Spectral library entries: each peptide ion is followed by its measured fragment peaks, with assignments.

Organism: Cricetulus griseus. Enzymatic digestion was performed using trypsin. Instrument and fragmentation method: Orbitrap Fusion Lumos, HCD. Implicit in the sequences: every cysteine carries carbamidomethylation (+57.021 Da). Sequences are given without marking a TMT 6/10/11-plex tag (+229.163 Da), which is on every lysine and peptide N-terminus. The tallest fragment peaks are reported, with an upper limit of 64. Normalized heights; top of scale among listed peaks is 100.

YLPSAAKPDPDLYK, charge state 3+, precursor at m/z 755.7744
864.503  100 y5
230.170  82 cleaved tag
701.411  63 b9(2+)
393.234  60 b1
506.318  44 b2
652.423  36 y3
896.505  34
1076.583  28 y7
376.276  22 y1
595.371  20 b7(2+)
365.239  19 a1
684.425  18 int PSAAK
880.504  17 y12(2+)
1244.688  15
539.340  15 y2
478.323  14 a2
1032.606  10
581.374  10
1054.595  9
1246.699  9
1009.589  8
761.440  8 b5
1034.620  8
849.503  7
832.478  7 b6
656.430  7
248.181  7
807.452  7 b11(2+)
178.264  6
1602.872  6
707.375  6
176.160  5
178.258  5
700.910  5
641.382  5 int AKPD
213.087  5 int PD
863.497  5
937.046  4 y13(2+)
797.508  4
767.450  4 y4
690.403  4 b4
229.167  4
709.388  4
733.445  4 a5
570.345  4 int KPD
1172.652  4
173.150  4
188.160  4
1108.586  3
717.424  3 y8(2+)
1604.884  3
313.244  3
739.375  3
979.530  3 y6
326.171  3 int PDL
433.297  3
1951.048  3
799.452  3
712.418  3
665.419  3
186.153  3
1004.612  3
158.136  3
429.302  3 int AK
P(correct): 99%

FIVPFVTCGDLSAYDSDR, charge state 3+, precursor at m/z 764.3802
589.392  100 b3
230.170  51 cleaved tag
490.324  50 b2
833.513  37 b5
248.181  33
175.119  27 y1
377.179  25 y3
377.240  25 b1
813.338  23 y7
178.263  20
120.081  17 immonium F
333.087  16 int CGD
1098.469  16 y10
926.422  15 y8
376.277  14
136.076  13 immonium Y
933.586  12
726.306  11 y6
805.518  10 a5
932.581  8 b6
462.327  8 a2
655.268  8 y5
245.129  7 int PF
217.134  7 int PF-28
1360.552  7 y12 isotope
1259.504  7 y11 isotope
1258.501  6 y11
178.257  6
561.397  6 a3
133.043  6 immonium C(cam)
492.206  6 y4
262.086  6 int TC
201.124  6 int VT
520.321  6
434.134  6 int TCGD
779.975  6
1359.547  5 y12
1041.447  5 y9
581.021  5
686.445  5 b4
349.245  5 a1
218.060  4 int CG
159.092  4
304.162  4
433.297  4
158.093  4 y1-17
880.031  4
558.013  4
273.120  4 y2-17
587.024  4
643.726  4
981.571  4
867.479  3
980.566  3
689.404  3
730.441  3
487.296  3
226.119  3
173.150  3
904.586  3 a6
965.087  3
155.082  3
360.152  3 y3-17
871.515  3
P(correct): 99%

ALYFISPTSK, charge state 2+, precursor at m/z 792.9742
230.170  100 cleaved tag
661.408  96 y4
577.355  90 b3
724.423  84 b4
301.207  81 b1
748.440  81 y5
414.291  79 b2
178.258  52
837.507  44 b5
273.212  35 a1
178.265  35
924.539  32 b6
1008.593  32 y7
861.524  31 y6
376.276  29 y1
549.360  24 a3
463.308  24 y2
696.428  24 a4
386.297  23 a2
1171.656  21 y8
1427.815  17
1429.823  14
1284.737  13 y9
809.511  12 a5
248.181  11
906.530  8 b6-18
173.149  7
136.076  6 immonium Y
896.544  6 a6
532.865  6
188.160  6
564.356  6 y3
277.155  6 int LY
1426.814  5
700.513  5
643.398  5 y4-18
730.427  5 y5-18
120.081  5 immonium F
894.524  5
272.172  4
424.224  4 int LYF
186.153  4
1355.774  4
311.139  4 int YF
175.119  4
507.290  4
504.282  4
283.144  3 int YF-28
348.192  3 int FIS
400.295  3
777.969  3
880.549  3
1122.640  3 b8
1462.342  3
594.320  3
176.160  3
233.165  3
343.254  3
413.308  3
175.156  3
718.427  3
445.298  3 y2-18
771.588  2
704.409  2
P(correct): 99%

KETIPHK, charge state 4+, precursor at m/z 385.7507
323.925  100
409.262  64 b3(2+)
376.276  54 y1
395.265  44
358.739  42 b2(2+)
230.170  42 cleaved tag
451.807  33
314.925  25
513.335  22 y2
257.171  18 y2(2+)
178.262  17
344.742  16
248.181  15
465.804  13 b4(2+)
427.268  9
400.257  9 b3-18(2+)
610.387  9 y3
235.119  8
294.218  8 b1(2+)
414.291  6
207.124  5
475.344  5
324.921  5
280.220  5
408.762  4
632.400  4
166.061  4
745.483  4
413.271  4
429.794  4
305.697  3 y3(2+)
635.405  3
462.804  3
394.764  3
373.252  3
634.407  3
175.119  3
337.905  3
221.103  3
660.395  3
662.402  3
170.121  3
367.230  3
173.150  3
184.118  3
748.489  3
362.747  3
331.255  3
451.305  3
301.207  2
248.165  2
375.273  2
188.160  2
817.517  2 b3
229.167  2
313.243  2
443.791  2
156.077  2
296.915  2
747.490  2
433.309  2
358.237  2
432.311  2
262.163  2
P(correct): 99%